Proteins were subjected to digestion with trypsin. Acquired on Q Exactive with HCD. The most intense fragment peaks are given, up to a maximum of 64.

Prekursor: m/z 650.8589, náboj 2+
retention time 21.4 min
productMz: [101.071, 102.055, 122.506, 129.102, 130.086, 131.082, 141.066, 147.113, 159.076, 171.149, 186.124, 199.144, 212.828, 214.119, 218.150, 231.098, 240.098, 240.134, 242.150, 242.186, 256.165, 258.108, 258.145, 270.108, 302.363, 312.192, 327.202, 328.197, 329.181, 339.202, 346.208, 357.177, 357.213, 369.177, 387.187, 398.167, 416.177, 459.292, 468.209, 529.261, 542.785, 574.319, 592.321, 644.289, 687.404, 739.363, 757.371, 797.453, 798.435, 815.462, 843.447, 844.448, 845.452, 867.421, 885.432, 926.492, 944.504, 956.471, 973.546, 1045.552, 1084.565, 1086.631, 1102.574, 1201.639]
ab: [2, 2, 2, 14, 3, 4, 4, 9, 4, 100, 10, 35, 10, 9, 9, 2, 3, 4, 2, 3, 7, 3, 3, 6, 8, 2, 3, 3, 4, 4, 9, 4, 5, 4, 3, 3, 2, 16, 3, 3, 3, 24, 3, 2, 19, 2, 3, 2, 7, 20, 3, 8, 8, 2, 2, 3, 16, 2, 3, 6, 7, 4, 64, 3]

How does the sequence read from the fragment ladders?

The precursor appears at m/z 650.8589 with charge 2+; its neutral mass is 1299.703 Da.

The y series is read from the C-terminus and starts from water plus a proton (19.018):
y1 147.113: +128.095 = K
y2 218.150: +71.037 = A
y3 346.208: +128.058 = Q
y4 459.292: +113.084 = L/I
y5 574.319: +115.027 = D
y6 687.404: +113.085 = L/I
y7 815.462: +128.058 = Q
y8 944.504: +129.042 = E
y9 1045.552: +101.048 = T
y10 1102.574: +57.022 = G
y11 1201.639: +99.065 = V
Taking the last y ion from MH+ leaves 99.07 = V

Stepping through the b ions from the N-terminus, beginning from a proton (1.007):
b2 199.144: +198.137 = a gap consistent with V + V
b3 256.165: +57.021 = G
b4 357.213: +101.048 = T

For the matched peptide, VVGTEQIDLQAK, the calculated mass is 1299.703 Da. Caveat: nothing in these steps tells L from I.

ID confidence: 0.99
Fragment ions: 101.071 imm Q | 102.055 imm E | 129.102 y_1-18 | 130.086 y_1-17 | 131.082 int. GT-28 | 141.066 int. GT-18 | 147.113 y_1 | 159.076 int. GT | 171.149 a_2 | 199.144 b_2 | 218.150 y_2 | 231.098 int. TE | 240.098 int. EQ-18 | 240.134 int. VGT-18 | 242.150 int. QI | 256.165 b_3 | 258.108 int. EQ | 258.145 int. VGT | 328.197 y_3-18 | 329.181 y_3-17 | 339.202 b_4-18 | 346.208 y_3 | 357.177 int. QID | 357.213 b_4 | 387.187 int. VGTE | 416.177 int. GTEQ | 459.292 y_4 | 542.785 y_10-18^2+ | 574.319 y_5 | 592.321 y_11-18^2+ | 687.404 y_6 | 797.453 y_7-18 | 798.435 y_7-17 | 815.462 y_7 | 926.492 y_8-18 | 944.504 y_8 | 1045.552 y_9 | 1084.565 y_10-18 | 1102.574 y_10 | 1201.639 y_11